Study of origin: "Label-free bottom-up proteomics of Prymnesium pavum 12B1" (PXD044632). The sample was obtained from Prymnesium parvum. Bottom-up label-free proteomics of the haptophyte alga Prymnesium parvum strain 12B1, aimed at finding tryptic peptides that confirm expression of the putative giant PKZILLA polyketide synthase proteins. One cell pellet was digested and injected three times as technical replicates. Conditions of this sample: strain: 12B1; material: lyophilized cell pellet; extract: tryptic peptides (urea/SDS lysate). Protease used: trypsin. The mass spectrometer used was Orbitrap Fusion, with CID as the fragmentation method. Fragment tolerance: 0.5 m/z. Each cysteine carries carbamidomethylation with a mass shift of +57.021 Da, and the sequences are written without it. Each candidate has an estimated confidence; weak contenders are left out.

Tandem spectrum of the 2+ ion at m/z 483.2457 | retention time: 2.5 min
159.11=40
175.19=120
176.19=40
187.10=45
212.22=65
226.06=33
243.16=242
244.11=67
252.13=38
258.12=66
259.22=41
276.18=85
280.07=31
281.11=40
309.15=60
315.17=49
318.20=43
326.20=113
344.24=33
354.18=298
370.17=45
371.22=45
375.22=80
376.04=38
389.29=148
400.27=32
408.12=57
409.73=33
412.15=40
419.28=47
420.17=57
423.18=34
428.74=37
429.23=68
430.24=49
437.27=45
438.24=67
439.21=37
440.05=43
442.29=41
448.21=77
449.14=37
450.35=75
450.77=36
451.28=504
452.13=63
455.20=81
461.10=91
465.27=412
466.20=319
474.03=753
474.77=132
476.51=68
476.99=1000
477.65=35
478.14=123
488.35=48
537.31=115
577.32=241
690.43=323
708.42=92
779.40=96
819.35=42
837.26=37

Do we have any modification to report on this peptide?
Yep: oxidation on M1.

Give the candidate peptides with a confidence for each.
M[Oxidation]KLVCGNK
Chance of being right: 99%

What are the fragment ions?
{"243.16": "y(2)-H2O", "258.12": "b(2)-H2O", "276.18": "b(2)", "318.20": "y(3)", "389.29": "b(3)", "474.03": "prec-H2O++", "488.35": "b(4)", "577.32": "y(5)", "690.43": "y(6)", "819.35": "b(7)"}

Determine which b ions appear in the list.
b2, b3, b4 and b7.

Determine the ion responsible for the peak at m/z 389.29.
m/z 389.29 corresponds to b(3), i.e. the first 3 residues (MKL), charge 1+.